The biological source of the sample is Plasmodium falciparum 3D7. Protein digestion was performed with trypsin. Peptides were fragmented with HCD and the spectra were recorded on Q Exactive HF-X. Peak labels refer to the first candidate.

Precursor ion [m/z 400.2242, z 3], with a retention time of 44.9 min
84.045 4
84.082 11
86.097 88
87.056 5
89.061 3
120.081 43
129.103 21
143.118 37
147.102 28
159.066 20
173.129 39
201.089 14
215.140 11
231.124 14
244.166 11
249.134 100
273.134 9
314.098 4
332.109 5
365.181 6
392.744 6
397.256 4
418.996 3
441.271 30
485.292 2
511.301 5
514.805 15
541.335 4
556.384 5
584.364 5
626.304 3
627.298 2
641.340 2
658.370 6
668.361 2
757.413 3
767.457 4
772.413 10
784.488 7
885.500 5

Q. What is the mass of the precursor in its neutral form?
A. 1197.651 Da; that is (m/z − 1.00728) times 3.

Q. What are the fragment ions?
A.
y3	397.256
y4	511.301
y5	658.370
y6	772.413
y7	885.500
y1-H2O	129.103
y5-NH3	641.340
immonium E-H2O	84.045
immonium K-NH3	84.082
immonium L/I	86.097
immonium N	87.056
immonium F	120.081

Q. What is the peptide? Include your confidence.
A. LAELNFNHLK [99%]

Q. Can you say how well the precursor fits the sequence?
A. The computed m/z is 400.2241; the error is therefore +0.1 ppm.

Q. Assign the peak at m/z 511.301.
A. m/z 511.301: y4, the last 4 residues (NHLK), charge 1+.

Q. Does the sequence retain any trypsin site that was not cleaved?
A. No missed sites.